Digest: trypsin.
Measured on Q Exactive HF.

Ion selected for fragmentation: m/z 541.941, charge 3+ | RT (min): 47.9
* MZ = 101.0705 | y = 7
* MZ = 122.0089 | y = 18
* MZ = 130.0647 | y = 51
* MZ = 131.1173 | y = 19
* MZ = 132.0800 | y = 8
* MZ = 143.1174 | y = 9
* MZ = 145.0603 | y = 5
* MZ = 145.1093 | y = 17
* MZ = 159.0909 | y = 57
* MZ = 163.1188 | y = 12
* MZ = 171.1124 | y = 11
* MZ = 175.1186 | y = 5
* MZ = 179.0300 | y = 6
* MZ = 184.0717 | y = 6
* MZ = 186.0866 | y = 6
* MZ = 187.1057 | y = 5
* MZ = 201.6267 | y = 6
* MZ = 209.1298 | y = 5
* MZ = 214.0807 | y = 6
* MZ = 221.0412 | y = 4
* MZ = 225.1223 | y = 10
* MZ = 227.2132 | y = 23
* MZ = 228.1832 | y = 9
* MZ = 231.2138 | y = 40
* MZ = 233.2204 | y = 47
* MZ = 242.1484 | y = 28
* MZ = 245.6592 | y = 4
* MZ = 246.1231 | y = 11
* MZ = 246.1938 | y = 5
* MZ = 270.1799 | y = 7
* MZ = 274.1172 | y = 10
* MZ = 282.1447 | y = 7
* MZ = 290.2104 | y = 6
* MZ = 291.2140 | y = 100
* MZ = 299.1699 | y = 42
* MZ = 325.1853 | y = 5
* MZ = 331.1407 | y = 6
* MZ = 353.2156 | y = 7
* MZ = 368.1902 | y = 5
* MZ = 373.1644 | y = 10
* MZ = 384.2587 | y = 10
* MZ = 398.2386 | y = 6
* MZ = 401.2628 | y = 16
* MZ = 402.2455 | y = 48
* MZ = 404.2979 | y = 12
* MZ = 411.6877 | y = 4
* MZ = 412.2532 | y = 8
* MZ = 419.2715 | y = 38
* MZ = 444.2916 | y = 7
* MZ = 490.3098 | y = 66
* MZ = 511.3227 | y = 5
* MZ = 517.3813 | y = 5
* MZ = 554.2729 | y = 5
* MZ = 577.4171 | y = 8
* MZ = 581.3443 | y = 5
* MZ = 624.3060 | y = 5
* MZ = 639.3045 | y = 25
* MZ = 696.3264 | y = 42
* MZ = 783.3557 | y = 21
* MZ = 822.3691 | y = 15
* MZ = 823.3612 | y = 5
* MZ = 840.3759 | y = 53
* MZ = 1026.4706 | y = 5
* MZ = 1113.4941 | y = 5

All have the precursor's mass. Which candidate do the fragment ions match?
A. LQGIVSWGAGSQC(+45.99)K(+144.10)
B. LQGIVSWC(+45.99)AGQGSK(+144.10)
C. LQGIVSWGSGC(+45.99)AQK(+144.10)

LQGIVSWGSGC(+45.99)AQK(+144.10), candidate C.

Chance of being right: 99%
Ions assigned:
291.2140 y1
419.2715 y2
490.3098 y3
245.6592 y3++
639.3045 y4
696.3264 y5
783.3557 y6
840.3759 y7
1113.4941 y9
242.1484 b2
299.1699 b3
412.2532 b4
511.3227 b5
401.2628 y2-H2O
402.2455 y2-NH3
201.6267 y2-NH3++
822.3691 y7-H2O
823.3612 y7-NH3
411.6877 y7-H2O++
225.1223 b2-NH3
282.1447 b3-NH3
384.2587 a4
143.1174 internal GI-CO
145.0603 internal GS
171.1124 internal GI
186.0866 internal QG
187.1057 internal VS
221.0412 internal C(+45.99)A
246.1231 internal SW-CO
270.1799 internal GIV
274.1172 internal SW
331.1407 internal SWG
398.2386 internal QGIV
101.0705 imm(Q)
159.0909 imm(W)
145.1093 intact tag